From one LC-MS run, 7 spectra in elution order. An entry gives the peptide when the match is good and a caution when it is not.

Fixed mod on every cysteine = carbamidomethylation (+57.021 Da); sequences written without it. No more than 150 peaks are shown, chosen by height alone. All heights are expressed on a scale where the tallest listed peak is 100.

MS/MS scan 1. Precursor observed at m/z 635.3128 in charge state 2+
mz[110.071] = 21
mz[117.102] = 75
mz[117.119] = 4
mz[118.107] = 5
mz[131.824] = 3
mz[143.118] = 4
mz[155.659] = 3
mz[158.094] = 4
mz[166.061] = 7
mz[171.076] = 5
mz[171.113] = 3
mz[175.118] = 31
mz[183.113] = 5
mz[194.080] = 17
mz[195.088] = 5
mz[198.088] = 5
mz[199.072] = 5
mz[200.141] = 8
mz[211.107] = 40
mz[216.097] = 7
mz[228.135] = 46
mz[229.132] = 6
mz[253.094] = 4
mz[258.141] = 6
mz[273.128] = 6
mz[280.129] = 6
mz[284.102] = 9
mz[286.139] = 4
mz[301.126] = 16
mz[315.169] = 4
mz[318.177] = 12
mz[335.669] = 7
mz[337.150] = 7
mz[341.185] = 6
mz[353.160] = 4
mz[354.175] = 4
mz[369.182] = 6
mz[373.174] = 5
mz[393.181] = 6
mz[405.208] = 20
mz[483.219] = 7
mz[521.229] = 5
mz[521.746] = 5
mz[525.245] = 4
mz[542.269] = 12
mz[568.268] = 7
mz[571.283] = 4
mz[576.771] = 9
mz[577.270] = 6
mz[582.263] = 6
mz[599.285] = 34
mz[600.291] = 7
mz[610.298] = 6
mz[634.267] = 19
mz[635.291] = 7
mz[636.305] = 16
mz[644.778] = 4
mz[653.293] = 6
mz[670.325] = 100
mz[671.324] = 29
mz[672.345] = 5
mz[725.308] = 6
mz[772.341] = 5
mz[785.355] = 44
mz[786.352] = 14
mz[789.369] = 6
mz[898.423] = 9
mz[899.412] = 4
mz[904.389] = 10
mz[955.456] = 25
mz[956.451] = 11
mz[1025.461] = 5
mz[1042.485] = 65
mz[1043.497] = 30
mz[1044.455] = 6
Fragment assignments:
- 175.118: y1
- 318.177: y2
- 405.208: y3
- 542.269: y4
- 599.285: y5
- 670.325: y6
- 335.669: y6++
- 785.355: y7
- 393.181: y7++
- 898.423: y8
- 955.456: y9
- 1042.485: y10
- 521.746: y10++
- 228.135: b2
- 315.169: b3
- 158.094: y1-NH3
- 525.245: y4-NH3
- 582.263: y5-NH3
- 653.293: y6-NH3
- 1025.461: y10-NH3
- 576.771: y11-H2O++
- 211.107: b2-NH3
- 354.175: b4-H2O
- 200.141: a2
- 143.118: internal-GL-CO
- 171.113: internal-GL
- 195.088: internal-GH
- 198.088: internal-QS-H2O
- 216.097: internal-QS
- 286.139: internal-GLD
- 373.174: internal-SGLD
- 110.071: Imm-H
- 577.270: y11-H2O++ iso1
- 600.291: y5 iso1
- 671.324: y6 iso1
- 786.352: y7 iso1
- 956.451: y9 iso1
- 1043.497: y10 iso1
Best hit: VQSGLDAGHSE(me)R
Match confidence: 90%
Also possible: none in contention
Bond coverage: 10 of 11
Source protein: Alpha-crystallin A chain (Cryaa, P24622)

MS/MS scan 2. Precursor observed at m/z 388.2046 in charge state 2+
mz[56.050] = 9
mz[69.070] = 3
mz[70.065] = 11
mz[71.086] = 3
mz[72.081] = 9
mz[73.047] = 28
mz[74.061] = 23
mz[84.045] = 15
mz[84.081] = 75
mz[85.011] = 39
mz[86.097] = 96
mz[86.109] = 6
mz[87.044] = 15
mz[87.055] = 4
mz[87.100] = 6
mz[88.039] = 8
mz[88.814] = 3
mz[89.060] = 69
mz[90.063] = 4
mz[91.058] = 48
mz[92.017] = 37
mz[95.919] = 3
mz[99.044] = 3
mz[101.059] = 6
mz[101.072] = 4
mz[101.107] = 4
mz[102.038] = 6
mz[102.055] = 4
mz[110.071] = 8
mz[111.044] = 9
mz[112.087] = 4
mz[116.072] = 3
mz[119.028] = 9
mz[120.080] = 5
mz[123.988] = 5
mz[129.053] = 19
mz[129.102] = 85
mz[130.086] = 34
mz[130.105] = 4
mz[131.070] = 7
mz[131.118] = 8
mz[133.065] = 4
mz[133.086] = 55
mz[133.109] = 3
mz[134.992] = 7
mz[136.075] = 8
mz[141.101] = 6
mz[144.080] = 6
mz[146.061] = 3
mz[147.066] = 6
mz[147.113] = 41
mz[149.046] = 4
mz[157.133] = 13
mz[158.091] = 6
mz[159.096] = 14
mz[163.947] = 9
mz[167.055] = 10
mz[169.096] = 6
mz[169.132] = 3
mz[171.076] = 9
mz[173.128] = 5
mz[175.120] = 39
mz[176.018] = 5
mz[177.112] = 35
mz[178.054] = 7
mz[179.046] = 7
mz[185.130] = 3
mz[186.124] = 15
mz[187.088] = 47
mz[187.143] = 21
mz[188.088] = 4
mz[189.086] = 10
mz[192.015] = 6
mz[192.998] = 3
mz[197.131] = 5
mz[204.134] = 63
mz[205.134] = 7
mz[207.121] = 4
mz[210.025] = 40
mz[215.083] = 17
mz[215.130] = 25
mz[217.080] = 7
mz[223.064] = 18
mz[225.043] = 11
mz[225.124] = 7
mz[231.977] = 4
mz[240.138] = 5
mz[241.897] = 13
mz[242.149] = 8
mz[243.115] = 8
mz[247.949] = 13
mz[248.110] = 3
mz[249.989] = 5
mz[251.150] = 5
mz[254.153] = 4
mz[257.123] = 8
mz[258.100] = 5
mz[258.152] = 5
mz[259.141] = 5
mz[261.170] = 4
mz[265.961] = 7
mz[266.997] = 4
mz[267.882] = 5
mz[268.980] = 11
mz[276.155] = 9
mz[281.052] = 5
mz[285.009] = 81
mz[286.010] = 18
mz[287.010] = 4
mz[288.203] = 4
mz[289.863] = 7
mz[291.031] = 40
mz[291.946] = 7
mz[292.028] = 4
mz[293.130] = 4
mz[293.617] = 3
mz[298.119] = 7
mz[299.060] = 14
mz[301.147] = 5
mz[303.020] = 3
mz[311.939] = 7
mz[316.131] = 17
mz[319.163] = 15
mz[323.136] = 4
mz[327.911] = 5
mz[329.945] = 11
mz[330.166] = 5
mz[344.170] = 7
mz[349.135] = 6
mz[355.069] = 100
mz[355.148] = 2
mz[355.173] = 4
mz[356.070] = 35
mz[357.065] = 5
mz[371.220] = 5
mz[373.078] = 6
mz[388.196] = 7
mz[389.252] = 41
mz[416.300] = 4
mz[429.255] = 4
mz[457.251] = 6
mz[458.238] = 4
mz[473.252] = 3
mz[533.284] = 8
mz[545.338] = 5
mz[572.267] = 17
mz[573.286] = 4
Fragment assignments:
- 147.113: y1
- 204.134: y2
- 319.163: y3
- 344.170: b3
- 457.251: b4
- 572.267: b5
- 129.102: y1-H2O
- 130.086: y1-NH3
- 186.124: y2-H2O
- 301.147: y3-H2O
- 243.115: b2-H2O
- 429.255: a4
- 84.081: Imm-K-NH3
- 86.097: Imm-L/I
- 88.039: Imm-D
- 101.107: Imm-K
- 130.105: y1-H2O iso1
Best hit: M(ox)IT(-h2o)IDGK
Match confidence: 20%
Also possible: M(ox)ITID(-h2o)GK, 10%; something unlisted, 70%
The peaks do not settle the modification site.

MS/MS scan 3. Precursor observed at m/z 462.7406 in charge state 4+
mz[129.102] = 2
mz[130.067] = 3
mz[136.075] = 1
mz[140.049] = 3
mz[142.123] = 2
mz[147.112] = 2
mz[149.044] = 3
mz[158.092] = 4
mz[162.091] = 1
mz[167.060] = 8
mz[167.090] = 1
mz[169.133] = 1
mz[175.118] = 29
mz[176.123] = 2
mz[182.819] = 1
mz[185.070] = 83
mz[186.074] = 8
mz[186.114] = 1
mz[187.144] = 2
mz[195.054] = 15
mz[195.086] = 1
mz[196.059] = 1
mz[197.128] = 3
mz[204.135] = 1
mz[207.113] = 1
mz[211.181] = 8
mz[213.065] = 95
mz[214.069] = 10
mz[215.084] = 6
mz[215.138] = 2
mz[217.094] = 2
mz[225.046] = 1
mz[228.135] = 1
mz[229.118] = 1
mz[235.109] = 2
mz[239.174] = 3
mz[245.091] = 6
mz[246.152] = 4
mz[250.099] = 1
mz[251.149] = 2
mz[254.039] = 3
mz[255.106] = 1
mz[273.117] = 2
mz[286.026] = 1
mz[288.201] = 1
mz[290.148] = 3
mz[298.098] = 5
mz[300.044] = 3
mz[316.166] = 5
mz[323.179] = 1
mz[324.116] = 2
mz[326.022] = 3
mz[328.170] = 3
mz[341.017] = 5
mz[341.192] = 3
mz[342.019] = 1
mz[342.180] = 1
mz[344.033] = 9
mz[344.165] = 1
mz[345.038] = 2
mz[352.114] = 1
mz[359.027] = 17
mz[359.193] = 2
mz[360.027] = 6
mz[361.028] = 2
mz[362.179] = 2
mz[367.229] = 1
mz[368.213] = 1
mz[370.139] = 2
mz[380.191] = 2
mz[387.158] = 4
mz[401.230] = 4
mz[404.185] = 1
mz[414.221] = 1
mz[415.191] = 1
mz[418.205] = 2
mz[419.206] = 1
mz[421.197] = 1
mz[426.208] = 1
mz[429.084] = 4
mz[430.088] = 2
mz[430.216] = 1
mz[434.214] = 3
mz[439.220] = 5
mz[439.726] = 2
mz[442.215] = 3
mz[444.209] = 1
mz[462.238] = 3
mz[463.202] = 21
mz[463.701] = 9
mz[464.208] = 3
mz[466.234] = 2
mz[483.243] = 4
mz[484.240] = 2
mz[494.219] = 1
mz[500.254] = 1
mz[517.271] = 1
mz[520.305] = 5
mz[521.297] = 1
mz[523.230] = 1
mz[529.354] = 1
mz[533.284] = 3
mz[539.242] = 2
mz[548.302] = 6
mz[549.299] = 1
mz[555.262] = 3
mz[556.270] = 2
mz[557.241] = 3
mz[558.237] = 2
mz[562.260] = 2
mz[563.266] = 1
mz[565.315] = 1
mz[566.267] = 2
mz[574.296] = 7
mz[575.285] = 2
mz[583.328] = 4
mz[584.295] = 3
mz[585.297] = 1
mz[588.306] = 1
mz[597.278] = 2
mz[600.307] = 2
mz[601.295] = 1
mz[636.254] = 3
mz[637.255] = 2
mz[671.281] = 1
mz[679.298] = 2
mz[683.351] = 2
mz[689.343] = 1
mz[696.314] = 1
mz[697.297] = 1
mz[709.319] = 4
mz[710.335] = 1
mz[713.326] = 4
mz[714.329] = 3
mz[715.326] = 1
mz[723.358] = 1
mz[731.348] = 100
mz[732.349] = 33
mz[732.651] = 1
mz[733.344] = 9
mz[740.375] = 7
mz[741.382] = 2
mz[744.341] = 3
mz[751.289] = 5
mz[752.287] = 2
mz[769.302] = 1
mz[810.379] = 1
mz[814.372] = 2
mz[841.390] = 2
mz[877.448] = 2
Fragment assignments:
- 175.118: y1
- 418.205: y3
- 555.262: y4
- 683.351: y5
- 342.180: y5++
- 740.375: y6
- 439.220: y7++
- 239.174: b2
- 368.213: b3
- 483.243: b4
- 158.092: y1-NH3
- 723.358: y6-NH3
- 362.179: y6-NH3++
- 430.216: y7-H2O++
- 574.296: b10-H2O++
- 211.181: a2
- 176.123: y1 iso1
- 419.206: y3 iso1
- 439.726: y7++ iso1
- 556.270: y4 iso1
- 741.382: y6 iso1
Best hit: (+26)-VLEDFVEIHGKHNER
Match confidence: 40%
Also possible: something unlisted, 60%

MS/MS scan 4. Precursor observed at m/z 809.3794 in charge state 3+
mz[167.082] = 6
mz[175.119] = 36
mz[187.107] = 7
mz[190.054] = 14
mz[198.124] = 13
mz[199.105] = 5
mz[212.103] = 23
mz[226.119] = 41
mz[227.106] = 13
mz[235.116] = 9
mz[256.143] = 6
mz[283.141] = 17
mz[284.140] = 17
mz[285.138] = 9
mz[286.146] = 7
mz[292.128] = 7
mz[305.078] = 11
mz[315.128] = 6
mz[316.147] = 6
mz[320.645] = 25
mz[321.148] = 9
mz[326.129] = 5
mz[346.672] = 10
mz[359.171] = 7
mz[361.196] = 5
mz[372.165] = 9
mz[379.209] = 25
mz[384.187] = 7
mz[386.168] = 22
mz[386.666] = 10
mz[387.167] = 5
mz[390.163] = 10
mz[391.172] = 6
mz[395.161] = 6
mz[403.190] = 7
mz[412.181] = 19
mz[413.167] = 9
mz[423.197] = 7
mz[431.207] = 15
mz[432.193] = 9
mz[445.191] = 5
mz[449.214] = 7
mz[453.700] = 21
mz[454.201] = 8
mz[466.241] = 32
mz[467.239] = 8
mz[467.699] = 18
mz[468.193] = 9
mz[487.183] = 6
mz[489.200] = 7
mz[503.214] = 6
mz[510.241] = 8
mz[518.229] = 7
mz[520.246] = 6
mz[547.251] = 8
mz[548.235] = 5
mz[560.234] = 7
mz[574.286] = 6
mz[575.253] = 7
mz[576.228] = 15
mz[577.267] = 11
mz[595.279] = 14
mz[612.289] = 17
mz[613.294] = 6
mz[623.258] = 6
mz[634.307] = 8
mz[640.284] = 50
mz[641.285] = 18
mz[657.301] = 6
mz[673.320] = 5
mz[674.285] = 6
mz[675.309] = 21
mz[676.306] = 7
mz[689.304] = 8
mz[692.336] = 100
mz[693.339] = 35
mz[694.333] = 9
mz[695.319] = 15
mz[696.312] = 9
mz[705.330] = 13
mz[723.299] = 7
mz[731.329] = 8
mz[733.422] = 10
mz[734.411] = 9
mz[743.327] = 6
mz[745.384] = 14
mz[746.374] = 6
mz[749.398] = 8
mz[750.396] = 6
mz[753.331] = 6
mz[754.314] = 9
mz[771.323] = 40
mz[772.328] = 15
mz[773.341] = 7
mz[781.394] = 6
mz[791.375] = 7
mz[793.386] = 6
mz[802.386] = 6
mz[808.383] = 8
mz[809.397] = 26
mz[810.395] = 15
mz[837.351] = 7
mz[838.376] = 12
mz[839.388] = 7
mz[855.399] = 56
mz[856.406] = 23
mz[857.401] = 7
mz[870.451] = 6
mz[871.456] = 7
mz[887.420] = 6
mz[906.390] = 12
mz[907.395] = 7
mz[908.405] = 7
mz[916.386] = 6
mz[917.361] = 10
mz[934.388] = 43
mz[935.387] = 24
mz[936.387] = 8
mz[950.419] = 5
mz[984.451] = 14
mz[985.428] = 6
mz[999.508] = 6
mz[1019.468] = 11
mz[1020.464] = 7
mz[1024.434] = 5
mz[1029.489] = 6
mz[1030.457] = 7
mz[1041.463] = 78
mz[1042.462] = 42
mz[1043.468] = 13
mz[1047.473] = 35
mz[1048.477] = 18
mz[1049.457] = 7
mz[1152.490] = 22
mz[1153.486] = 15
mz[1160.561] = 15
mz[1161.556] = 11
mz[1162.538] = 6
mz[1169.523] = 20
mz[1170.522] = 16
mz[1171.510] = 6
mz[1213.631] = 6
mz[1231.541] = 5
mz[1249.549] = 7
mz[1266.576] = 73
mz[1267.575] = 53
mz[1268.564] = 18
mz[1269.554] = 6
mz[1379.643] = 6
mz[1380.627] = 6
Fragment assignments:
- 175.119: y1
- 466.241: y3
- 595.279: y4
- 692.336: y5
- 346.672: y5++
- 855.399: y6
- 984.451: y7
- 1041.463: y8
- 1169.523: y9
- 1266.576: y10
- 212.103: b2
- 359.171: b3
- 640.284: b6
- 320.645: b6++
- 771.323: b7
- 386.168: b7++
- 934.388: b8
- 467.699: b8++
- 1047.473: b9
- 1160.561: b10
- 449.214: y3-NH3
- 577.267: y4-H2O
- 675.309: y5-NH3
- 838.376: y6-NH3
- 1024.434: y8-NH3
- 1152.490: y9-NH3
- 1249.549: y10-NH3
- 623.258: b6-NH3
- 917.361: b8-NH3
- 612.289: a6
- 743.327: a7
- 906.390: a8
- 198.124: internal-PQ-CO
- 226.119: internal-PQ
- 283.141: internal-PQG
- 292.128: internal-YQ
- 315.128: internal-QGE
- 326.129: internal-GHM
- 390.163: internal-EYP
- 412.181: internal-PQGE
- 321.148: b6++ iso1
- 386.666: b7++ iso1
- 387.167: b7++ iso2
- 613.294: a6 iso1
- 641.285: b6 iso1
- 676.306: y5-NH3 iso1
- 693.339: y5 iso1
- 772.328: b7 iso1
- 856.406: y6 iso1
- 907.395: a8 iso1
- 908.405: a8 iso2
- 935.387: b8 iso1
- 936.387: b8 iso2
- 1042.462: y8 iso1
- 1043.468: y8 iso2
- 1048.477: b9 iso1
- 1153.486: y9-NH3 iso1
- 1161.556: b10 iso1
- 1170.522: y9 iso1
- 1267.575: y10 iso1
Best hit: PNFSGHMYILPQGEYPEYQR
Match confidence: 99%
Also possible: none in contention
Bond coverage: 15 of 19
Source protein: Gamma-crystallin S (Crygs, O35486)

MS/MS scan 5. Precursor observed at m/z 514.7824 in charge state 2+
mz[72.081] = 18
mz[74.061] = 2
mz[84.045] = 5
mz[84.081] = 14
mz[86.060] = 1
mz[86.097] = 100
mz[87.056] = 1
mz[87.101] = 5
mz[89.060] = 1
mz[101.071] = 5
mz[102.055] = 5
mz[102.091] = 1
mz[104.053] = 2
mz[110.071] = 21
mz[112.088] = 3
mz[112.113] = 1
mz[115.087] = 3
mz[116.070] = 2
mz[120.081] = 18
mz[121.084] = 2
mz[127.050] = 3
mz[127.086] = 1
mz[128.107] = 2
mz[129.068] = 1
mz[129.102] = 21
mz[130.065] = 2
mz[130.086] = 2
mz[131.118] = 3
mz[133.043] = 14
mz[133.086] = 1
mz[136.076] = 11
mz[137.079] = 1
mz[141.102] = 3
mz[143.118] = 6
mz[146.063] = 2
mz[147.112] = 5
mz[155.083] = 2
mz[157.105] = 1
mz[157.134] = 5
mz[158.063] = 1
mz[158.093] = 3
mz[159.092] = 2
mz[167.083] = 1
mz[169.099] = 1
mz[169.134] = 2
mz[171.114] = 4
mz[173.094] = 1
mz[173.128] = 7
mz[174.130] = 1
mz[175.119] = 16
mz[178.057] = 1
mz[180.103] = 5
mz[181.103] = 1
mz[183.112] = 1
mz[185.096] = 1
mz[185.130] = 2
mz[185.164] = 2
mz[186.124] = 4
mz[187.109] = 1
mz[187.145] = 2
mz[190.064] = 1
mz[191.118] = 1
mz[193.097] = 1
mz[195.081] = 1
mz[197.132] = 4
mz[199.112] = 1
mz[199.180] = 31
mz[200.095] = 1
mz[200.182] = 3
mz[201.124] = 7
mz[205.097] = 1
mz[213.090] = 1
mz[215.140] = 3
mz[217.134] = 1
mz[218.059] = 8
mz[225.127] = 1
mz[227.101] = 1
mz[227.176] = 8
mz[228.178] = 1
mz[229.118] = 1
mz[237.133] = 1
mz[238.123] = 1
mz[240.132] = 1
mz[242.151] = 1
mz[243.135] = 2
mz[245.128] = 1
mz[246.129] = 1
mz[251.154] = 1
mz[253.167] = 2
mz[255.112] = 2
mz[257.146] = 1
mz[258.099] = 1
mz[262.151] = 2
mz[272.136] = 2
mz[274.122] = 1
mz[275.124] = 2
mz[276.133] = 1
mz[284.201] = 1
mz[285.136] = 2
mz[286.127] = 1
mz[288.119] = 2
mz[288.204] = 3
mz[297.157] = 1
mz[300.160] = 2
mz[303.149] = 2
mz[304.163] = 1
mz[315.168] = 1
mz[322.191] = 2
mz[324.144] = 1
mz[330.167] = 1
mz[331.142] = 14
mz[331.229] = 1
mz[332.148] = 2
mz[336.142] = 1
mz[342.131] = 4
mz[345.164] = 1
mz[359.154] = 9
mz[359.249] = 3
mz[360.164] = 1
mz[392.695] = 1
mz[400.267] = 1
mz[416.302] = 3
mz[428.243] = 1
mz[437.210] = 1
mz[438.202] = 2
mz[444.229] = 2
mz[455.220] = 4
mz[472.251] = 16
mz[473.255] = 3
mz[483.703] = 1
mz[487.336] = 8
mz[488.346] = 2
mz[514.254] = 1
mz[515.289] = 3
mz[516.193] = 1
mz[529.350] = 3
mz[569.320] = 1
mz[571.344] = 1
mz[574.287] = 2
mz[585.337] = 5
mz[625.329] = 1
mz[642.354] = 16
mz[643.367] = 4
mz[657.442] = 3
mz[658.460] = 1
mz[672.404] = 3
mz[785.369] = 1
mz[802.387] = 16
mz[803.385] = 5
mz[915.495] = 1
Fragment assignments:
- 175.119: y1
- 272.136: y2
- 472.251: y4
- 585.337: y5
- 642.354: y6
- 802.387: y7
- 227.176: b2
- 444.229: b4
- 158.093: y1-NH3
- 255.112: y2-NH3
- 455.220: y4-NH3
- 625.329: y6-NH3
- 785.369: y7-NH3
- 392.695: y7-H2O++
- 199.180: a2
- 331.142: internal-LCG
- 86.097: Imm-L/I
- 112.088: Imm-R-NH3
- 133.043: Imm-C(cam)
- 87.101: Imm-L/I iso1
- 200.182: a2 iso1
- 228.178: b2 iso1
- 332.148: internal-LCG iso1
- 473.255: y4 iso1
- 803.385: y7 iso1
Best hit: LLCGLLSD(-h2o)R
Match confidence: 85%
Also possible: something unlisted, 15%
Bond coverage: 6 of 8
Source protein: Macrophage migration inhibitory factor (Mif, P34884)

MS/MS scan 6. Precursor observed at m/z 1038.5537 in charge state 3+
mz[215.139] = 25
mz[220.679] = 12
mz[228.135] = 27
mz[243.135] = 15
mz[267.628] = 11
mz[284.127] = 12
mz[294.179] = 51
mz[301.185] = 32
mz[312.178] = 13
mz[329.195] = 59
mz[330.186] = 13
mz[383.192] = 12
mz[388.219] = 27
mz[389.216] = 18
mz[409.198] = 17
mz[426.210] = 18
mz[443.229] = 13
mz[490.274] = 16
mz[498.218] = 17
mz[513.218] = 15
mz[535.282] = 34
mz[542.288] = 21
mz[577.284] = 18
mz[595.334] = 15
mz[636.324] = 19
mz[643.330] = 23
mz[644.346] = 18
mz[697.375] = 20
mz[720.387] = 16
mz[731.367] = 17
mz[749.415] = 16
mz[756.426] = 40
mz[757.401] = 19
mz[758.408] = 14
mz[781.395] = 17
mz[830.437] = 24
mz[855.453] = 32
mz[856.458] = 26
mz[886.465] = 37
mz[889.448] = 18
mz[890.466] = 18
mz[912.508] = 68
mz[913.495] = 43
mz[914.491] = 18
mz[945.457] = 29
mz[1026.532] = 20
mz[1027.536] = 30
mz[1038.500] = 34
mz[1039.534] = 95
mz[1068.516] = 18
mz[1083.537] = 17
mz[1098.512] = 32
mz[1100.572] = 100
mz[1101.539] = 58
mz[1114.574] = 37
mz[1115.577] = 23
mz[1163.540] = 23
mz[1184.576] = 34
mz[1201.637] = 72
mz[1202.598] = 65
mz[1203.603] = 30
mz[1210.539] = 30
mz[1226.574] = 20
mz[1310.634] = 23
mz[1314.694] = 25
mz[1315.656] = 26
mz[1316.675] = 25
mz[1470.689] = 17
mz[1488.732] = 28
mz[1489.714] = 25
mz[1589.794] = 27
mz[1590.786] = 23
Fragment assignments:
- 329.195: y3
- 443.229: y4
- 542.288: y5
- 756.426: y7
- 912.508: y9
- 1027.536: y10
- 1114.574: y11
- 1201.637: y12
- 1314.694: y13
- 1488.732: y15
- 1589.794: y16
- 490.274: b3
- 886.465: b7
- 1100.572: b9
- 1101.539: b20++
- 426.210: y4-NH3
- 1184.576: y12-NH3
- 1083.537: b9-NH3
- 697.375: b12-H2O++
- 383.192: internal-PADV
- 1115.577: y11 iso1
- 1590.786: y16 iso1
Best hit: (ac)-KYRIPADVDPLTITSSLSSDGVLTVNGPR
Match confidence: 30%
Also possible: something unlisted, 70%

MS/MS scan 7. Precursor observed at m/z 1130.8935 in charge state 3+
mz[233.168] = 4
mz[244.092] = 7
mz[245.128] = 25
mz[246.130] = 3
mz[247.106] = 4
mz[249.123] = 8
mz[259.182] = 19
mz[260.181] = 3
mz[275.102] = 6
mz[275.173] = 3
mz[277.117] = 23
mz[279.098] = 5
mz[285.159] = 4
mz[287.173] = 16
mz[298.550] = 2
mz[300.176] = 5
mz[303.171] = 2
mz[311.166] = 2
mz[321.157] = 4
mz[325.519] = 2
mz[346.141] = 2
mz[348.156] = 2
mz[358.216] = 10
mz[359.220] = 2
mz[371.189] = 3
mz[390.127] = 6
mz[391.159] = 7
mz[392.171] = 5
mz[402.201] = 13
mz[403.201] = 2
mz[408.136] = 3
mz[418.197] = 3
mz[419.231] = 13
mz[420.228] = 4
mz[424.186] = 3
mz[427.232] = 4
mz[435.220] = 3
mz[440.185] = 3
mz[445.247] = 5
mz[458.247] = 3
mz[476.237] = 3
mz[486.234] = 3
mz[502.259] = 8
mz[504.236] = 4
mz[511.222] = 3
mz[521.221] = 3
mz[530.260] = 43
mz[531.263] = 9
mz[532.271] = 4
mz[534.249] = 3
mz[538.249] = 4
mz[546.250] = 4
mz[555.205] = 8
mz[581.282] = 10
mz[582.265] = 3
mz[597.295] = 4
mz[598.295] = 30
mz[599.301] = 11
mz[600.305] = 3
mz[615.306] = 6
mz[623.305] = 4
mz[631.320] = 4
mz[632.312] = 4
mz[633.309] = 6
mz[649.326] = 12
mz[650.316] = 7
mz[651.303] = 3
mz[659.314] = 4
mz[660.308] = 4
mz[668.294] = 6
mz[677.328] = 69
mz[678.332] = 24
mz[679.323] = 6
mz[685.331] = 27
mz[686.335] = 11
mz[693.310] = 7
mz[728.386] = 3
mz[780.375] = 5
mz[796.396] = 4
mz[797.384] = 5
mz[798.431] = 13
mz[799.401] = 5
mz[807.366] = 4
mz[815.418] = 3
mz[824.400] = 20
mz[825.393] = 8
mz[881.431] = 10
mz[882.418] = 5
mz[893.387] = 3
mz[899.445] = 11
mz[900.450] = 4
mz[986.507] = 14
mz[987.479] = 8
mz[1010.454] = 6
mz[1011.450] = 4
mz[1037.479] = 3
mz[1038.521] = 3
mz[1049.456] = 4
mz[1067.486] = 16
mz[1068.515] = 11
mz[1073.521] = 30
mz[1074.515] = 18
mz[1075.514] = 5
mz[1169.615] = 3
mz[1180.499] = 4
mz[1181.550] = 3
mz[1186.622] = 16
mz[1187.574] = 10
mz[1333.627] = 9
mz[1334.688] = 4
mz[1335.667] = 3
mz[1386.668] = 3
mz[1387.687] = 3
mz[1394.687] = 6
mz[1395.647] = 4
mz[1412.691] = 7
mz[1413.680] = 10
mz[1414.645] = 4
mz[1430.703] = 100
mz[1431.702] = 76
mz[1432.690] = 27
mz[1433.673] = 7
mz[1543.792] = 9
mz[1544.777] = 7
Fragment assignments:
- 598.295: y4
- 685.331: y5
- 899.445: y7
- 986.507: y8
- 1073.521: y9
- 1186.622: y10
- 1430.703: y12
- 1543.792: y13
- 287.173: b2
- 402.201: b3
- 530.260: b4
- 677.328: b5
- 824.400: b6
- 881.431: b7
- 1010.454: b8
- 1067.486: b9
- 321.157: y2-NH3
- 581.282: y4-NH3
- 668.294: y5-NH3
- 882.418: y7-NH3
- 1412.691: y12-H2O
- 1413.680: y12-NH3
- 659.314: b5-H2O
- 660.308: b5-NH3
- 807.366: b6-NH3
- 1049.456: b9-H2O
- 259.182: a2
- 796.396: a6
- 244.092: internal-DQ
- 245.128: internal-PF
- 249.123: internal-FE-CO
- 277.117: internal-FE
- 279.098: internal-YD
- 348.156: internal-SPY
- 390.127: internal-EYD-H2O
- 391.159: internal-FDQ
- 408.136: internal-EYD
- 424.186: internal-PYY
- 435.220: internal-FLSS
- 445.247: internal-PFLS
- 521.221: internal-EYDL
- 555.205: internal-FEYD
- 246.130: internal-PF iso1
- 403.201: b3 iso1
- 531.263: b4 iso1
- 532.271: b4 iso2
- 599.301: y4 iso1
- 600.305: y4 iso2
- 678.332: b5 iso1
- 686.335: y5 iso1
- 900.450: y7 iso1
- 1011.450: b8 iso1
- 1074.515: y9 iso1
- 1075.514: y9 iso2
- 1431.702: y12 iso1
Best hit: (+26)-LFDQFFGEGLFEYDLLPFLSSTISPYYR
Match confidence: 90%
Also possible: none in contention
Bond coverage: 16 of 27
Source protein: Alpha-crystallin A chain (Cryaa, P24622)

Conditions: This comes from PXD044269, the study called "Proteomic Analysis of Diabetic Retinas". The sample was prepared from Mus musculus. Experimental condition: strain: C57BL/6J; material: retina; extract: global proteome (no glycan enrichment). The digesting enzyme was trypsin. Data were collected with HCD fragmentation on LTQ Orbitrap Velos.